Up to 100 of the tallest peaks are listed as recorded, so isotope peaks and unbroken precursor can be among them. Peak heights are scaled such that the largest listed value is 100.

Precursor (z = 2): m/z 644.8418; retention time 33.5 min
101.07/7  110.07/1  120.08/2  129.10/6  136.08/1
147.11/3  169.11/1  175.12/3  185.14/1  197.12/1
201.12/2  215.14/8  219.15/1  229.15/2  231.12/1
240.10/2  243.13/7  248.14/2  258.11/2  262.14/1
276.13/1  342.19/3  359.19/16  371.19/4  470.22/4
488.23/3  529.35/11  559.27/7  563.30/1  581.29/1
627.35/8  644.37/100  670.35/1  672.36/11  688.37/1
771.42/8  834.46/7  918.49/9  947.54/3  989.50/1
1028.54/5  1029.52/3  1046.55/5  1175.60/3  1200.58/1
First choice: IEQFVLAEPDK
Certainty: 99%
Modifications: none; Formula: C59H93N13O19; Calculated monoisotopic mass: 1287.6711 Da; Error: -1.6 ppm; Explained intensity: 41%; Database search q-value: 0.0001; Residues the ladder does not order: D10-K11
Ion assignments: y3 359.19, y6 672.36, y8 918.49, a2 215.14, y7 771.42, y5 559.27, b2 243.13, immonium Q 101.07, y9 1046.55, y9-H2O 1028.54, b3 371.19, y4-H2O 470.22, y9-NH3 1029.52, y4 488.23, y10 1175.60, int EQ 258.11, immonium F 120.08, int QF-CO 248.14, int EQ-H2O 240.10, y2 262.14, int QF 276.13

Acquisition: The digest was prepared with trypsin.